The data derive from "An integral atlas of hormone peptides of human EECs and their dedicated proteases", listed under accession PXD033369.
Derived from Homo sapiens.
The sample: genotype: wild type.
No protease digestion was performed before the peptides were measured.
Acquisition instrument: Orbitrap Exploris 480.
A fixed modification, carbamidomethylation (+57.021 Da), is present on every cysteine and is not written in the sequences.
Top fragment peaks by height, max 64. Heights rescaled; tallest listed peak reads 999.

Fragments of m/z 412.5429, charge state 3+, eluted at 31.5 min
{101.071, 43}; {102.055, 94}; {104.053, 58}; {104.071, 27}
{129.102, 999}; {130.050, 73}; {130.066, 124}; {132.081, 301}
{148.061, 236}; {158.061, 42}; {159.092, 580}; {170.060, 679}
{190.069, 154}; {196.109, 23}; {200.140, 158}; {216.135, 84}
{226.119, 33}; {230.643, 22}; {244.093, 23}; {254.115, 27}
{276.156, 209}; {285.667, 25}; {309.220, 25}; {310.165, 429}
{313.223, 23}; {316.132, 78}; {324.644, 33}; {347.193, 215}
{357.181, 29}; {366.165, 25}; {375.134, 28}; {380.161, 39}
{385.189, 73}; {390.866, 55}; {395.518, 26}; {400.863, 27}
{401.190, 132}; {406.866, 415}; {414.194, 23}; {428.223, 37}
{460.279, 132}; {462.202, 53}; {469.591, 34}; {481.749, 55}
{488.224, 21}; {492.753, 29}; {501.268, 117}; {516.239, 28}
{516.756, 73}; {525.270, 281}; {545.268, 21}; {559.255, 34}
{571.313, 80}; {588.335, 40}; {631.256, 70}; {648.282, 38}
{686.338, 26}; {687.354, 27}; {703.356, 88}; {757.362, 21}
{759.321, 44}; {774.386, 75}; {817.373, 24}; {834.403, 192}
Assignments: {"y1 +E": 148.061, "y2 +K": 276.156, "y3 +A": 347.193, "y4 +L": 460.279, "y4++": 230.643, "y5 +Q": 588.335, "y6 +D": 703.356, "y7 +M": 834.403, "y8++ +K": 481.749, "y9++ +S": 525.270, "b5": 648.282, "b5++": 324.644, "y1-H2O": 130.050, "y5-NH3": 571.313, "y5-H2O++": 285.667, "y6-NH3": 686.338, "y7-NH3": 817.373, "y9-NH3++": 516.756, "b3-NH3": 385.189, "b5-NH3": 631.256, "b5-NH3++": 316.132, "b6-NH3": 759.321, "b6-NH3++": 380.161, "prec-NH3+++": 406.866, "int(AK)": 200.140, "int(SK)": 216.135, "int(DQ)": 244.093, "int(LAK)": 313.223, "int(MDQ)": 375.134, "int(SKMD)": 462.202, "imm(Q)": 101.071, "imm(E)": 102.055, "imm(M)": 104.053, "imm(W)": 159.092}
Peptide matches:
- WSKMDQLAKE - 99%
Modifications: none
Formula: C54H86N14O17S
Matched intensity: 51%
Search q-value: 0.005
Source protein: Chromogranin-A (CHGA, P10645)
Position in protein: 342-351
Protein's organism: Homo sapiens
Precursor neutral mass: 1234.607 Da